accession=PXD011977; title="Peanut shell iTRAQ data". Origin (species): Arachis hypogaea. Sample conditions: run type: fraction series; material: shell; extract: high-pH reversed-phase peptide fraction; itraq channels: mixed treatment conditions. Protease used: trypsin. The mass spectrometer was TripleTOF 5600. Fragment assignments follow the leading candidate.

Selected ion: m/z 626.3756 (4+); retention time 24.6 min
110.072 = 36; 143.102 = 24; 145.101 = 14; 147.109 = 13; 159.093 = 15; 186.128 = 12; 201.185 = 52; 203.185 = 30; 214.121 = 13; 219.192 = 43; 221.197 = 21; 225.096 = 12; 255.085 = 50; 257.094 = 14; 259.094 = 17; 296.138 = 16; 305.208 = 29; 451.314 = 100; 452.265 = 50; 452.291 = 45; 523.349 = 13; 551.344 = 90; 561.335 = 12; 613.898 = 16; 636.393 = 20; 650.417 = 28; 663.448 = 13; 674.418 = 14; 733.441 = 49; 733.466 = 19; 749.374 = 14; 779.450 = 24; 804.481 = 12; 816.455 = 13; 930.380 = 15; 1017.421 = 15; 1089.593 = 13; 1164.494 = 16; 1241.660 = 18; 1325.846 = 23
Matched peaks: 451.314 (y1); 613.898 (y5 2+); 1325.846 (y6); 551.344 (b2); 650.417 (b3); 779.450 (b4); 523.349 (a2); 305.208 (whole tag)
Proposed sequence: (itraq8)-FVVENANVVETIK(itraq8)K(itraq8) (high)
Calculated monoisotopic mass: 2501.4985 Da | Precursor mass error: -10.1 ppm | Backbone bonds with an ion: 6 of 13 | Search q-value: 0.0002 | Precursor neutral mass: 2501.473 Da | Order not fixed by the main ion series: F1-V2, N5-V8, E10-K13